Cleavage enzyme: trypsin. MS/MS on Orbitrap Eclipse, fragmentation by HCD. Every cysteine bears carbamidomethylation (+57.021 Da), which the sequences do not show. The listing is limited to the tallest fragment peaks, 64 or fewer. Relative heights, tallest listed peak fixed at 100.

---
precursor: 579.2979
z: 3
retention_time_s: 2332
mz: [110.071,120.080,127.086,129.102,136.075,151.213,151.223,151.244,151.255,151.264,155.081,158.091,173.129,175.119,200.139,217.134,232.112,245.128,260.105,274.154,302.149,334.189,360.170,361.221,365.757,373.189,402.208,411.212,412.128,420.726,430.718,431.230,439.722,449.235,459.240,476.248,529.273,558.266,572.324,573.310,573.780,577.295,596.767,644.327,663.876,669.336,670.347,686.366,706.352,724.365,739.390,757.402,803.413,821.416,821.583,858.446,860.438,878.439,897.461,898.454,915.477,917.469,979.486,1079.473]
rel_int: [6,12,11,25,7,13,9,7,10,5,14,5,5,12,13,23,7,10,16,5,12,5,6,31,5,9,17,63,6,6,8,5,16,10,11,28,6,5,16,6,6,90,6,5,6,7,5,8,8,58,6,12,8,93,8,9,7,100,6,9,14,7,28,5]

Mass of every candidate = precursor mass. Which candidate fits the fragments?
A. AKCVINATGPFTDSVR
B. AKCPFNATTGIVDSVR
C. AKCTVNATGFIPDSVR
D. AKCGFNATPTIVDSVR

AKCVINATGPFTDSVR, labeled A.

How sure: confident
Assignments:
y_8	878.439
y_7	821.416
y_5	577.295
y_7++	411.212
y_6	724.365
y_3	361.221
y_4	476.248
y_9	979.486
internal PF-CO	217.134
y_7-H2O++	402.208
y_8++	439.722
b_5	572.324
internal CV	260.105
internal GP	155.081
b_9	915.477
b_2	200.139
internal GPF	302.149
y_1	175.119
imm. F	120.080
b_7	757.402
b_4	459.240
internal GP-CO	127.086
internal PF	245.128
b_9-H2O++	449.235
internal CVI	373.189
b_8	858.446
b_9-NH3	898.454
y_7-H2O	803.413
b_6	686.366
y_8-H2O++	430.718
y_6-H2O	706.352
internal CV-CO	232.112
b_6-NH3	669.336
b_3	360.170
b_7-H2O	739.390
b_8-H2O++	420.726
b_9-H2O	897.461
y_11-H2O++	573.780
y_1-NH3	158.091